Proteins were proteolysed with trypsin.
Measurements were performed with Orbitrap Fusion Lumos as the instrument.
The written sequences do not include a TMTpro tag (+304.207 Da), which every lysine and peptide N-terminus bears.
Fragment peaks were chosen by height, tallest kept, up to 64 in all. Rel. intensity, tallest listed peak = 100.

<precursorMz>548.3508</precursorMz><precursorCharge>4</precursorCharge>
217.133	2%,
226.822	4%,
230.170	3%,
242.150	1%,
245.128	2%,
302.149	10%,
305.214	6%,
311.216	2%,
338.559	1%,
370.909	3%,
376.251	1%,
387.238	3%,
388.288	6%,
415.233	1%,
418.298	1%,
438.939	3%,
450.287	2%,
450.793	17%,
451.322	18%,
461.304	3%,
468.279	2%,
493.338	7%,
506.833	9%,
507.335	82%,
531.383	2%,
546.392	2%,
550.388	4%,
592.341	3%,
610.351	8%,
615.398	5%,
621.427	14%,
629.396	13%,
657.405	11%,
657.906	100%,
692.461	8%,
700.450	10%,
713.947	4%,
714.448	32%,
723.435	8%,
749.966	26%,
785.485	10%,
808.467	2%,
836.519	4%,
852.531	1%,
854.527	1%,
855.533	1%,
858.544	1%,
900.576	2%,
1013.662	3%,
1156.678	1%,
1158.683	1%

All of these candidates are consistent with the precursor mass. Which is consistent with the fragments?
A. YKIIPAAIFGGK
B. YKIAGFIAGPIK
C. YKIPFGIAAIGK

Select C (YKIPFGIAAIGK).

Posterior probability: 99%
Explained peaks: {"b6++": 657.906, "b3++": 507.335, "b7++": 714.448, "b8++": 749.966, "y1+": 451.322, "b2++": 450.793, "y3+": 621.427, "b5++": 629.396, "b9++": 785.485, "int PFG": 302.149, "y4+": 692.461, "tag ion": 305.214, "b3+": 1013.662, "int PF": 245.128, "int PF-CO": 217.133, "y3++": 311.216, "int KI": 546.392, "b1+": 468.279, "b2+": 900.576, "int IPFG": 415.233, "int GIA": 242.150}